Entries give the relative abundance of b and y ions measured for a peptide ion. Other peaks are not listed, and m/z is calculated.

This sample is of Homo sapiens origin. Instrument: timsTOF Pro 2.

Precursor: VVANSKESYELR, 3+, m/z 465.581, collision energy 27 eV
288.203 80 y2
408.217 45 b8^2
417.246 61 y3
462.743 9 y7^2
506.259 40 y8^2
554.269 29 b10^2
563.280 36 y9^2
580.309 20 y4
598.799 100 y10^2
648.333 55 y11^2
667.341 90 y5
796.384 87 y6
924.479 28 y7
1011.511 37 y8
1125.553 9 y9
1196.591 9 y10

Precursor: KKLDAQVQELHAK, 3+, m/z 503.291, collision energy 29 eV
257.197 38 b2
278.676 100 b5^2
355.209 88 y3
363.201 58 y6^2
468.293 88 y4
485.308 41 b4
556.345 53 b5
597.336 56 y5
684.404 37 b6
690.386 27 y12^2
725.394 49 y6
824.462 46 y7
911.531 58 b8

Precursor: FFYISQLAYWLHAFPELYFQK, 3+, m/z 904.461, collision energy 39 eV
295.144 97 b2
458.207 62 b3
536.279 43 y8^2
571.292 44 b4
585.303 33 y4
640.327 60 y10^2
658.324 19 b5
698.387 27 y5
786.382 27 b6
871.440 30 y13^2
899.466 8 b7
906.959 21 y14^2
924.483 17 y7
963.501 58 y15^2
970.503 28 b8
1027.530 21 y16^2
1071.046 90 y17^2
1071.551 100 y8
1127.588 32 y18^2
1142.588 18 y9
1145.572 35 b18^2
1209.120 54 y19^2
1279.647 8 y10
1282.654 24 y20^2
1283.136 9 b20^2
1578.810 18 y12

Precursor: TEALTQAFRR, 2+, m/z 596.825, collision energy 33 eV
231.098 100 b2
302.135 92 b3
331.220 44 y2
516.266 19 b5
549.326 48 y4
778.432 19 y6
962.553 56 y8
1018.532 21 b9

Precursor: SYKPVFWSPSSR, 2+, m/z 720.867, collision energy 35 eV
446.236 27 y4
476.250 7 b4
533.268 32 y5
575.319 15 b5
719.347 34 y6
722.387 8 b6
866.416 30 y7
908.466 14 b7
965.484 41 y8
1062.537 100 y9
1190.632 19 y10

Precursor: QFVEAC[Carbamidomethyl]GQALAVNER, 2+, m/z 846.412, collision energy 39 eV
276.134 14 b2
375.203 71 b3
418.204 31 y3
504.245 15 b4
517.273 58 y4
575.282 60 b5
588.310 100 y5
701.394 75 y6
772.431 39 y7
792.334 18 b7
900.490 36 y8
957.511 35 y9
1104.514 57 b10
1117.542 50 y10
1188.579 57 y11
1317.622 49 y12
1416.690 61 y13

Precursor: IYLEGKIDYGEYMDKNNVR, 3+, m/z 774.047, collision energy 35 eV
277.155 61 b2
315.688 51 y5^2
390.239 25 b3
502.273 44 y4
519.281 41 b4
520.253 60 y8^2
584.774 12 y9^2
630.368 68 y5
694.817 26 y11^2
745.395 25 y6
752.330 33 y12^2
808.872 48 y13^2
817.482 62 b7
872.920 12 y14^2
876.436 36 y7
901.431 65 y15^2
932.509 31 b8
965.952 25 y16^2
966.956 26 b16^2
1022.494 100 y17^2
1023.977 59 b17^2
1039.499 53 y8
1104.026 31 y18^2
1225.563 12 y10
1281.636 12 b11
1388.626 52 y11
1503.653 12 y12
1616.737 29 y13

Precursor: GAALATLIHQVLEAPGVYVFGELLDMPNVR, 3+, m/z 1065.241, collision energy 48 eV
384.224 73 b5
485.272 100 b6
485.283 71 y4
538.317 61 b11^2
616.324 73 y5
659.380 44 b13^2
731.350 39 y6
844.435 27 y7
903.466 33 y16^2
1143.583 35 y10
1188.710 32 b12
1290.651 14 y11
1317.753 13 b13
1388.790 35 b14
1552.783 15 y13

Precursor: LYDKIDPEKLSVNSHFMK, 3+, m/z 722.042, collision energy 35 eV
277.155 57 b2
278.153 88 y2
392.182 17 b3
531.774 45 y9^2
562.281 60 y4
595.821 100 y10^2
608.335 64 b10^2
633.361 60 b5
649.313 43 y5
651.851 87 b11^2
708.869 73 y12^2
748.388 53 b6
763.356 12 y6
766.382 58 y13^2
822.924 41 y14^2
862.424 29 y7
870.452 45 b15^2
886.972 76 y15^2
944.485 36 y16^2
949.456 58 y8
974.483 28 b8
1026.017 52 y17^2
1062.540 12 y9
1102.578 51 b9
1190.635 24 y10
1319.678 12 y11
1416.730 13 y12
1531.757 14 y13